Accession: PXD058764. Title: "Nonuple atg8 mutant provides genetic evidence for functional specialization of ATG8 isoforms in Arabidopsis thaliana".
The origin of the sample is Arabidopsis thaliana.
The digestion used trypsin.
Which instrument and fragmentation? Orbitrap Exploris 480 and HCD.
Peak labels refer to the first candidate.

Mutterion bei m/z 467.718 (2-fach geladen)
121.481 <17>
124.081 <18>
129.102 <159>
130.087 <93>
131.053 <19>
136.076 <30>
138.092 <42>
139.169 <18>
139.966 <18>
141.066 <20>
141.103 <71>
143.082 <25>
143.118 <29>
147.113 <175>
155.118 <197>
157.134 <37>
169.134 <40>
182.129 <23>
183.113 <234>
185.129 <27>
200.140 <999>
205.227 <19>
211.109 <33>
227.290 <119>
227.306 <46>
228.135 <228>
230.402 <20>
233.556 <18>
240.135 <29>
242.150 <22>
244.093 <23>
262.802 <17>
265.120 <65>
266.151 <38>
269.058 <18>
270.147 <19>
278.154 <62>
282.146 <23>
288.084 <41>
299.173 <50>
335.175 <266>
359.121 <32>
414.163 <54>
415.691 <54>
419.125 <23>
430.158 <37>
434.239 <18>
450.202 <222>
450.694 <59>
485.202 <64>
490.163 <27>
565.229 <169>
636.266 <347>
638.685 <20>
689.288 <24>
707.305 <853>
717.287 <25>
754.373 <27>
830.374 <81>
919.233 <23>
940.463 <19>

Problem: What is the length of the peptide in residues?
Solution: A total of 9 residues.

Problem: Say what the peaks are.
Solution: y1 +K = 147.113, y2 +M = 278.154, y3 +G = 335.175, y4 +D = 450.202, y5 +D = 565.229, y6 +A = 636.266, y7 +A = 707.305, b2 +NL = 228.135, b3 +A = 299.173, y1-H2O = 129.102, y1-NH3 = 130.087, y7-H2O = 689.288, b2-NH3 = 211.109, b3-NH3 = 282.146, a2 = 200.140, internal AA = 143.082, internal LA-CO = 157.134, internal LA = 185.129, internal DDG = 288.084, internal ADDG = 359.121, internal DDGM = 419.125

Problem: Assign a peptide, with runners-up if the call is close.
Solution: NLAADDGMK, very strong, 99%

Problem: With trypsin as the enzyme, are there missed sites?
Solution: Zero missed sites.

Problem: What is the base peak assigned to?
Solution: Ion: a2. m/z: 200.140. Corresponds to the first 2 residues (NL), charge 1+, minus CO.